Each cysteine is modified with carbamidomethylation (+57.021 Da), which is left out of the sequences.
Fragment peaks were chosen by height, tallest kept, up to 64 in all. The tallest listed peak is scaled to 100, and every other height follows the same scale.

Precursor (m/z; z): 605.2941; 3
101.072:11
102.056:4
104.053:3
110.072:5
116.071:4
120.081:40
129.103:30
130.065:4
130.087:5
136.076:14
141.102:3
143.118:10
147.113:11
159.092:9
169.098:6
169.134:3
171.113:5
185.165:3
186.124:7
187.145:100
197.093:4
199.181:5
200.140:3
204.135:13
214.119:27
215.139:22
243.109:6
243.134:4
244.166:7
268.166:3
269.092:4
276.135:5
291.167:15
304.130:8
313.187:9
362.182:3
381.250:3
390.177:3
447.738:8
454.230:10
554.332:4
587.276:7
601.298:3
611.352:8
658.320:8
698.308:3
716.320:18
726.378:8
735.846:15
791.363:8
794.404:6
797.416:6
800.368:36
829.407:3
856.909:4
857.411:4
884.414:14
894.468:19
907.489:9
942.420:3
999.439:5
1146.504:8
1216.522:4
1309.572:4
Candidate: TLESIRDDPEGFYSGK (0.99)
Molecular formula: C79H120N20O29; Precursor error: +4.1 ppm; Explained intensity: 58%; Bond coverage: 11 of 15; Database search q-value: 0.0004; Precursor neutral mass: 1812.860 Da
Ion assignments: E immonium at 102.056 | F immonium at 120.081 | y1-18 at 129.103 | y1-17 at 130.087 | Y immonium at 136.076 | y1 at 147.113 | y2-18 at 186.124 | a2 at 187.145 | y2 at 204.135 | b2 at 215.139 | int LE at 243.134 | y3 at 291.167 | y4 at 454.230 | y5 at 601.298 | y6 at 658.320 | y13^2 at 735.846 | y14-18^2 at 791.363 | b7-18 at 797.416 | y14^2 at 800.368 | y15^2 at 856.909 | y15^2 iso1 at 857.411 | y8 at 884.414 | y9 at 999.439

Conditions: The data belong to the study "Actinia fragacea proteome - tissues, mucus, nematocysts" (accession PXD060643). Taxon: Actinia fragacea. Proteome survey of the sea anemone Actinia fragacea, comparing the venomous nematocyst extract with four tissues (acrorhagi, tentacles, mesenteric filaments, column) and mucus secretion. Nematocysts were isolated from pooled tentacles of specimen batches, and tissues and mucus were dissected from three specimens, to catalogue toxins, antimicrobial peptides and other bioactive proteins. Sample details: extract: SDT buffer protein extract, trypsin digest. The digest was prepared with trypsin. Acquired on Q Exactive HF with HCD.